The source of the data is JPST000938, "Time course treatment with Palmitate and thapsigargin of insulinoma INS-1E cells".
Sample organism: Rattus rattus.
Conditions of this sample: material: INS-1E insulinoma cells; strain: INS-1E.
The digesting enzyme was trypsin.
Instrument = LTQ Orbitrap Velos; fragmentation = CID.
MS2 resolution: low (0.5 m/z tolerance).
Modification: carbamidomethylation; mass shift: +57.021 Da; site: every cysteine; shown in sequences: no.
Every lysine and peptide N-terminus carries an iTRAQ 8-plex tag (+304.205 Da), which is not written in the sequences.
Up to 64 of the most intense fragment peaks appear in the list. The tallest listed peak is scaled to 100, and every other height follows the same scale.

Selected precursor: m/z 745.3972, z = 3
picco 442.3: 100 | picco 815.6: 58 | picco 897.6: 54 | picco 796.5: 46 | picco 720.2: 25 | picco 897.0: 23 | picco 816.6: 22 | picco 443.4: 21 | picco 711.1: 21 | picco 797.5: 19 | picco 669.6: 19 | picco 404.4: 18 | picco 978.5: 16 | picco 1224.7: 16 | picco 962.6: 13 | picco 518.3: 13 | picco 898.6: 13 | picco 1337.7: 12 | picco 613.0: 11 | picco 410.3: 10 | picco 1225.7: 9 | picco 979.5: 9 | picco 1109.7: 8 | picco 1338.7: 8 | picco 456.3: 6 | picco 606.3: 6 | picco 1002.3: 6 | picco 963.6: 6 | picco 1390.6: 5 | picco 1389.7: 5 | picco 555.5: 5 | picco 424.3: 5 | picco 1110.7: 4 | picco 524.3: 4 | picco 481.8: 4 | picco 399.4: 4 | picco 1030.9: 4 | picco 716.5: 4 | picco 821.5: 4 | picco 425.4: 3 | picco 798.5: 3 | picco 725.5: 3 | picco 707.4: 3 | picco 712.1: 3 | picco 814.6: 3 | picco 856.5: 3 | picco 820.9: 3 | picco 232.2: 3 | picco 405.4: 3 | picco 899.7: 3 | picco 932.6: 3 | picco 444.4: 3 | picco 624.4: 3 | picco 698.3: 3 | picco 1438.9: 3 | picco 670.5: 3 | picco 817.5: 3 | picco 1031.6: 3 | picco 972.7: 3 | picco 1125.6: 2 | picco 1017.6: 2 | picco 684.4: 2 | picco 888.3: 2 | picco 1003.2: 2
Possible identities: {"VNPTVFFDITAD[Dehydrated]GEPLGR": "low, 55%", "VNPTVFFDITADGE[Dehydrated]PLGR": "very low, 30%"}
Same sequence; the site is what is uncertain.
Measured neutral mass: 2233.170 Da
Fragment annotation for the leading candidate: 232.2 y2; 442.3 y4; 725.5 y7; 796.5 y8; 1125.6 y11; 404.4 b1; 518.3 b2; 716.5 b4; 815.6 b5; 962.6 b6; 1109.7 b7; 1224.7 b8; 613.0 b8(2+); 1337.7 b9; 669.6 b9(2+); 1438.9 b10; 720.2 b10(2+); 897.0 b14(2+); 1002.3 b16(2+); 424.3 y4-18; 707.4 y7-18; 405.4 b1 iso1; 443.4 y4 iso1; 816.6 b5 iso1; 963.6 b6 iso1; 1110.7 b7 iso1; 1225.7 b8 iso1; 1338.7 b9 iso1